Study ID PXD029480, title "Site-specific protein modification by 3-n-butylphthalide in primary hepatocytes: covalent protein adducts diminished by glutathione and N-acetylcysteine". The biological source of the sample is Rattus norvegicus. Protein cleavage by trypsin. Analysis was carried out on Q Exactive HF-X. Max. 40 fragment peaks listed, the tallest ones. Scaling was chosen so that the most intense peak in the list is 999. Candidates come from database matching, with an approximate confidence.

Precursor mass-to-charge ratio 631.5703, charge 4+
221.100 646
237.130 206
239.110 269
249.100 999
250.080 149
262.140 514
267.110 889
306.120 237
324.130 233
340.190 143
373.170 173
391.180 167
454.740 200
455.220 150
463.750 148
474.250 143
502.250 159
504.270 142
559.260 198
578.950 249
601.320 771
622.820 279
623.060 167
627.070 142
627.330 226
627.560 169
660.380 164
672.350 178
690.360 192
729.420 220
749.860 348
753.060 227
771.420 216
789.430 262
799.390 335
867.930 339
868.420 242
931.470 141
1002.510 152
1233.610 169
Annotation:
y2 +DK: 262.14
y3 +E: 391.18
y4 +L: 504.27
y5 +P: 601.32
y6 +K: 729.42
y8 +SD: 931.47
y11 +SNT: 1233.61
y14(2+) +GAH: 749.86
y15(2+) +V: 799.39
y16(2+) +H: 867.93
y16(3+): 578.95
y19(2+) +GLV: 1002.51
y22(3+) +GPV: 753.06
b2 +EH: 267.11
b3 +G: 324.13
b7: 690.36
b8 +V: 789.43
b9(2+) +H: 463.75
y3-18: 373.17
b2-18: 249.10
b3-18: 306.12
b5-18: 502.25
b6-18: 559.26
b7-18: 672.35
b8-18: 771.42
b9-18(2+): 454.74
a2: 239.11
precursor-18(4+): 627.07
int PLE: 340.19
Peptide call: EHGPVGLVHVGAHSNTSDKPLEDK
ID confidence: 99%
Close rivals: n/a
Modified residues: none; Chemical formula: C108H171N33O37; Calculated mass: 2522.2514 Da; Precursor error: +0.3 ppm; Share of listed intensity explained: 77%; Bonds covered: 14 of 23; Species: Rattus norvegicus; Order taken from the database: E1-H2, P4-V5, G6-L7, G11-H13, S14-T16, S17-D18, D23-K24